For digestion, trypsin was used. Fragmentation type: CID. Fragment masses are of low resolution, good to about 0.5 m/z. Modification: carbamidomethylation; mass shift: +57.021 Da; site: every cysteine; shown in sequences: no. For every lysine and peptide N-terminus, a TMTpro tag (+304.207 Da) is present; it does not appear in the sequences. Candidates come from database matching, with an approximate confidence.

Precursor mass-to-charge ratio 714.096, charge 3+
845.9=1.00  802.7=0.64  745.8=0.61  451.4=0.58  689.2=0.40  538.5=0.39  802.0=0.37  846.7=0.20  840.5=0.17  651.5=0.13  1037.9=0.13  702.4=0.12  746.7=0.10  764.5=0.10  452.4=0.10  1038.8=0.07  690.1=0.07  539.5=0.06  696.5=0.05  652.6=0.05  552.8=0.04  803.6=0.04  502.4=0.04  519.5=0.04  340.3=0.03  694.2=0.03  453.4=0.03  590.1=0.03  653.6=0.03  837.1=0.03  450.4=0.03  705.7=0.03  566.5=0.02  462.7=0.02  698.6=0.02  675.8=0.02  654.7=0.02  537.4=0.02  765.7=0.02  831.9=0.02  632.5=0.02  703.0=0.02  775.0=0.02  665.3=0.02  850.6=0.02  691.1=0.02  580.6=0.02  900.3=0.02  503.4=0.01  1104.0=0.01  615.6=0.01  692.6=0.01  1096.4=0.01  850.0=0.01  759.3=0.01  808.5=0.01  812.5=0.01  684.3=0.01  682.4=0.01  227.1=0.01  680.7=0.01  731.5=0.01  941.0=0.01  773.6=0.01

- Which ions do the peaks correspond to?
  451.4 (y1), 452.4 (y1 13C), 519.5 (b6(2+)), 538.5 (y2), 539.5 (y2 13C), 651.5 (y3), 652.6 (y3 13C), 689.2 (b9(2+)), 745.8 (b10(2+)), 764.5 (y4), 765.7 (y4 13C), 802.0 (b11(2+)), 845.9 (b12(2+))

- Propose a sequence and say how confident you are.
  TFEEILPEIIISK
Posterior probability: 99%

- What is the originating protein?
  Serine/threonine-protein kinase haspin (HASPIN, Q8TF76), residues 528 to 540.